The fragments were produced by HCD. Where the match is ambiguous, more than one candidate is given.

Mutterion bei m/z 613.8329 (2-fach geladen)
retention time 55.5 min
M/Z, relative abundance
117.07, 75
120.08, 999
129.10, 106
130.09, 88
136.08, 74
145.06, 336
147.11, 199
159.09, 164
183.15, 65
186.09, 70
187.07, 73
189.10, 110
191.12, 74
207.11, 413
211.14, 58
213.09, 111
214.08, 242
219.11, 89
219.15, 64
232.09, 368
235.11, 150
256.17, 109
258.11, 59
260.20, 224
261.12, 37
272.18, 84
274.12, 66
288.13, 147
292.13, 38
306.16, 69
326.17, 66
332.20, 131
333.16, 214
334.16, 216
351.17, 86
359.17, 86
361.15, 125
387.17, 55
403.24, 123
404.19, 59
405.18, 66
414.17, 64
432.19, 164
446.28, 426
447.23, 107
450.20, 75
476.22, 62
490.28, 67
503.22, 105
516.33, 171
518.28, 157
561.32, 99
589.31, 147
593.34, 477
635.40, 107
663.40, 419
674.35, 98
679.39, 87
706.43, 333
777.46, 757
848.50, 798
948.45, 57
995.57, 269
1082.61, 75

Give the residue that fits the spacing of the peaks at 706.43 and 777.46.
Subtraction gives 71.03, which matches the residue mass of alanine (A) (71.04).

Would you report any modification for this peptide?
No modifications to list.

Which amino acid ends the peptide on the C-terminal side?
It is lysine (K).

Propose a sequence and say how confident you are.
  SGSFAAIFWLK: 99%

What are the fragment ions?
117.07 -> a2; 120.08 -> Imm-F; 129.10 -> y1-H2O; 130.09 -> y1-NH3; 145.06 -> b2; 147.11 -> y1; 159.09 -> Imm-W; 191.12 -> int(FA-CO); 207.11 -> int(SF-CO); 214.08 -> b3-H2O; 219.11 -> int(FA); 232.09 -> b3; 235.11 -> int(SF); 256.17 -> int(AAI); 260.20 -> y2; 274.12 -> int(GSF-H2O); 292.13 -> int(GSF); 306.16 -> int(FW-CO); 332.20 -> int(AIF); 334.16 -> int(FW); 361.15 -> b4-H2O; 403.24 -> int(FAAI); 432.19 -> b5-H2O; 446.28 -> y3; 450.20 -> b5; 503.22 -> b6-H2O; 518.28 -> int(AIFW); 561.32 -> y10-H2O²⁺; 593.34 -> y4; 706.43 -> y5; 777.46 -> y6; 848.50 -> y7; 995.57 -> y8; 1082.61 -> y9

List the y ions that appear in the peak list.
y1, y2, y3, y4, y5, y6, y7, y8 and y9.